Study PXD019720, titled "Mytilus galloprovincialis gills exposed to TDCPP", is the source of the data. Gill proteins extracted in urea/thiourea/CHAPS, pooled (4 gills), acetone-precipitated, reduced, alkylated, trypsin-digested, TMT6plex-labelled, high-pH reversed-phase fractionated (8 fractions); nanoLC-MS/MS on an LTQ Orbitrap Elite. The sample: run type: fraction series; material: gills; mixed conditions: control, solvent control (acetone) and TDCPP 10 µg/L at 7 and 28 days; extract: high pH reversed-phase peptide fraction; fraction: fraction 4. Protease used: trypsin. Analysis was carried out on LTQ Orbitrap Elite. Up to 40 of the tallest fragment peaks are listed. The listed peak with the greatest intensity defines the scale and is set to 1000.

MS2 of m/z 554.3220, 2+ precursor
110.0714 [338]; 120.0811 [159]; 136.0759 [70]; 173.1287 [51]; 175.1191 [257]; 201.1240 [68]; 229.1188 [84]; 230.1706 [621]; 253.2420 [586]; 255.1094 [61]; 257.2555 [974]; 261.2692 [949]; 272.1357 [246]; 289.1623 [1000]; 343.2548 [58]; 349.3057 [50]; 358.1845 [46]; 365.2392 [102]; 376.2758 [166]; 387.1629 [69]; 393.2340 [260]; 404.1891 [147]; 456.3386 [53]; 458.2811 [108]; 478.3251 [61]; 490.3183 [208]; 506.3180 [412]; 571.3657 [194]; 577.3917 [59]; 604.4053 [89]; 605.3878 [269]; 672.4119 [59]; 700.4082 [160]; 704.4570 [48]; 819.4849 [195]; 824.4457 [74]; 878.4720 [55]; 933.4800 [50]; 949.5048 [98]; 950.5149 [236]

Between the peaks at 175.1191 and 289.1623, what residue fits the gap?
The gap comes to 114.0432. The residue that fits is asparagine (N), residue mass 114.0429.

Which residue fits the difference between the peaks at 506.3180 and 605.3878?
That is a gap of 99.0698, so it matches valine (V) (residue mass 99.0684).

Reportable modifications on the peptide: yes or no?
Yes, namely a TMT 6/10/11-plex tag on the N-terminus and deamidation on N5.

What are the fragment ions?
175.12: y1
289.16: y2
404.19: y3
393.23: b1
506.32: b2
605.39: b3
704.46: b4
819.48: b5
272.14: y2-NH3
387.16: y3-NH3
365.24: a1
478.33: a2
577.39: a3
136.08: imm Y
230.17: cleaved tag

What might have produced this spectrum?
[TMT6plex]-YLVVN[Deamidated]NR, 99%

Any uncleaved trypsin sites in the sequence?
None.